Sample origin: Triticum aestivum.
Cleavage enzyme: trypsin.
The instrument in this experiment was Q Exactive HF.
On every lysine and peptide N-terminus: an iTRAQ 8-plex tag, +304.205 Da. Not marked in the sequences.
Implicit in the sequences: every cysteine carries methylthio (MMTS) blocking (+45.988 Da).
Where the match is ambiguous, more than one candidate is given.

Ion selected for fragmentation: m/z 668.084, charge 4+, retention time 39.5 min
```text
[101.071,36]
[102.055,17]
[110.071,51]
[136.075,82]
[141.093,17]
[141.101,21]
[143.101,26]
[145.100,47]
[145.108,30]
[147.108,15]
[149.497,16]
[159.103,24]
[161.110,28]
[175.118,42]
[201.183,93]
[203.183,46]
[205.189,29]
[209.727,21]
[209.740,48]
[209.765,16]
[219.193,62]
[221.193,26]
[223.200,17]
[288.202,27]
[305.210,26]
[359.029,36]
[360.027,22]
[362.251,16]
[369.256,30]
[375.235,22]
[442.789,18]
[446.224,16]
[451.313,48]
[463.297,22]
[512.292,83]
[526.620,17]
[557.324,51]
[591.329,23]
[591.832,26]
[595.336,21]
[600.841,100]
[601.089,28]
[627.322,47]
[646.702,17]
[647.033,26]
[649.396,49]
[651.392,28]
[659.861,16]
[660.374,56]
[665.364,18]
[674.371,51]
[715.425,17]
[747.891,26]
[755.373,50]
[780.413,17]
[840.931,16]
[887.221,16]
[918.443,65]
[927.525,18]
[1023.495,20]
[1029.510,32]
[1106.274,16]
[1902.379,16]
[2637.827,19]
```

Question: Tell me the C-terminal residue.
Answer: Residue: leucine or isoleucine (L/I).

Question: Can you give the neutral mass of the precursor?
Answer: 2668.307 Da, which is the difference m/z − 1.00728 multiplied by 4.

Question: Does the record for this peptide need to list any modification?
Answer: Yes, it has oxidation on M7.

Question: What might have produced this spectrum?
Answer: KFNDSFM(ox)EQYQDHSRL (99%)

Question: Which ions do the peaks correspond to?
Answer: {"600.841": "b5 2+", "512.292": "y4", "136.075": "immonium Y", "918.443": "y7", "110.071": "immonium H", "557.324": "b4 2+", "674.371": "b6 2+", "755.373": "y6", "627.322": "y5", "101.071": "immonium Q", "369.256": "b1 2+", "288.202": "y2", "305.210": "cleaved tag", "591.832": "b5-H2O 2+", "747.891": "b7 2+", "375.235": "y3", "442.789": "b2 2+", "665.364": "b6-H2O 2+", "102.055": "immonium E"}

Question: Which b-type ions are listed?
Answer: b1, b2, b4, b5, b6 and b7.

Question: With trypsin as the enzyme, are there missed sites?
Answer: 2, located after K1 and R15.

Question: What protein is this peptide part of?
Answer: Alanine aminotransferase 2 (LOC123188854, W5AUD8), residues 464 to 479.